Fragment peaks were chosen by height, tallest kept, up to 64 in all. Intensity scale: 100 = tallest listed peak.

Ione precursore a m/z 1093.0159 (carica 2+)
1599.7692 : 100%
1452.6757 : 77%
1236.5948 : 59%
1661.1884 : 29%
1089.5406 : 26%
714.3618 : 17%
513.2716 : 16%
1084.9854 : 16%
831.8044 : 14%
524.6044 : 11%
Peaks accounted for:
m/z 513.2716: y5
m/z 714.3618: y7 +SN
m/z 1089.5406: y10 +FEV
m/z 1236.5948: y11 +F
m/z 1452.6757: y13 +SE
m/z 1599.7692: y14 +F
Peptide call: NKDDIFSEFFEVSNPSGPR
Confidence: 0.90
Mods: none; Molecular formula: C97H141N25O33; Precursor mass error: +2.2 ppm; Matched intensity: 81%; Bonds covered: 6 of 18; Organism: Arabidopsis thaliana; Order not shown by the fragments: N1-I5, S7-E8, F10-V12, S13-N14, P15-R19

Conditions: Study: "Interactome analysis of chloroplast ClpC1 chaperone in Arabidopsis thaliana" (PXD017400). Derived from Arabidopsis thaliana. Experimental condition: material: rosette leaf, StrepTactin affinity eluate. Digestion of the proteins employed trypsin. Source instrument: Q Exactive.